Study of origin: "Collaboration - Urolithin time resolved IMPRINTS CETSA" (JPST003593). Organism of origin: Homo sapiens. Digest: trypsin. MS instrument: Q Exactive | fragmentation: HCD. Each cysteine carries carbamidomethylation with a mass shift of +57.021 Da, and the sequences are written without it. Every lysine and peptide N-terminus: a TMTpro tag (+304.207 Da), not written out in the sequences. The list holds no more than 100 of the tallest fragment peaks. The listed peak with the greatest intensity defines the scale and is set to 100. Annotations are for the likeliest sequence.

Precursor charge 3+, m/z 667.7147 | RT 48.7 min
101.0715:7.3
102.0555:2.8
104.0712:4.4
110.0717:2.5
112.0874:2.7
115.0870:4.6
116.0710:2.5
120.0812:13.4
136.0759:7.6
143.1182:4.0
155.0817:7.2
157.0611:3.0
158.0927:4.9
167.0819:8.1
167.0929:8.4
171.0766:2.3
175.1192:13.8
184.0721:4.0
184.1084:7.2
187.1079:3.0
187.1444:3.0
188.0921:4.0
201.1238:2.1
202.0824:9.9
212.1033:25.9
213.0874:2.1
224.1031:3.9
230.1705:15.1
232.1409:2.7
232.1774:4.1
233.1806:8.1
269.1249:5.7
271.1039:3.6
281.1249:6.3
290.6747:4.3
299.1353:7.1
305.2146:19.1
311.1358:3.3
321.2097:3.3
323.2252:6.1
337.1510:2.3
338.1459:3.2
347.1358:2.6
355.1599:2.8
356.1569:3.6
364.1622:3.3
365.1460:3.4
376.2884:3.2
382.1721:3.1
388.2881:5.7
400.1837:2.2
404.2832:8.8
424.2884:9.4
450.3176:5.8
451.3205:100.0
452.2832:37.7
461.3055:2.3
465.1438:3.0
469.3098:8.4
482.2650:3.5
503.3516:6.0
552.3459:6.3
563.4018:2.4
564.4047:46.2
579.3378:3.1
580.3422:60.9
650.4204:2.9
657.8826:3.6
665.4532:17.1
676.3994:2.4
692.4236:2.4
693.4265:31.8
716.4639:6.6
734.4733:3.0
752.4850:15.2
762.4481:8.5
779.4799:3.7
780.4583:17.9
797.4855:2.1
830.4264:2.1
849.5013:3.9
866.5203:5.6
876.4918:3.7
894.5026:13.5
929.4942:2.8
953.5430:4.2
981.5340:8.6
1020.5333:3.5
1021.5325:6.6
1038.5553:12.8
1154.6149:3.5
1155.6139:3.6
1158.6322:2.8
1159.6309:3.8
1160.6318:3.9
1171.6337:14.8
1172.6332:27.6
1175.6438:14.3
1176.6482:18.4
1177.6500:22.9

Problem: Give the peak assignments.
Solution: 451.3205 -> y(1) +K; 564.4047 -> y(2) +I; 665.4532 -> y(3) +T; 752.4850 -> y(4) +S; 866.5203 -> y(5) +N; 452.2832 -> b(1) +F; 580.3422 -> b(2) +Q; 693.4265 -> b(3) +L; 780.4583 -> b(4) +S; 894.5026 -> b(5) +N; 981.5340 -> b(6) +S; 1038.5553 -> b(7) +G; 734.4733 -> y(4)-H2O; 849.5013 -> y(5)-NH3; 676.3994 -> b(3)-NH3; 762.4481 -> b(4)-H2O; 876.4918 -> b(5)-H2O; 1021.5325 -> b(7)-NH3; 424.2884 -> a(1); 552.3459 -> a(2); 953.5430 -> a(6); 155.0817 -> int. GP; 184.0721 -> int. SN-H2O; 184.1084 -> int. PN-CO; 201.1238 -> int. LS; 202.0824 -> int. SN; 212.1033 -> int. PN; 269.1249 -> int. GPN; 281.1249 -> int. PNS-H2O; 299.1353 -> int. PNS; 356.1569 -> int. NSGP; 400.1837 -> int. PNST; 101.0715 -> immonium Q; 120.0812 -> immonium F; 305.2146 -> tag ion

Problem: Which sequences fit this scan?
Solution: FQLSNSGPNSTIK, probability 0.99

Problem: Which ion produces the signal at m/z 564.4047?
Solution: The m/z 564.4047 peak is y(2), meaning the last 2 residues (IK), charge 1+.

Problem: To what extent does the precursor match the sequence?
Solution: Taking 667.7135 as the calculated m/z, the error equals +1.7 ppm.

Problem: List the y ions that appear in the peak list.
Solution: y1, y2, y3, y4 and y5.

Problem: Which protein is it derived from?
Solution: Extended synaptotagmin-2 (ESYT2, A0FGR8), residues 635 to 647.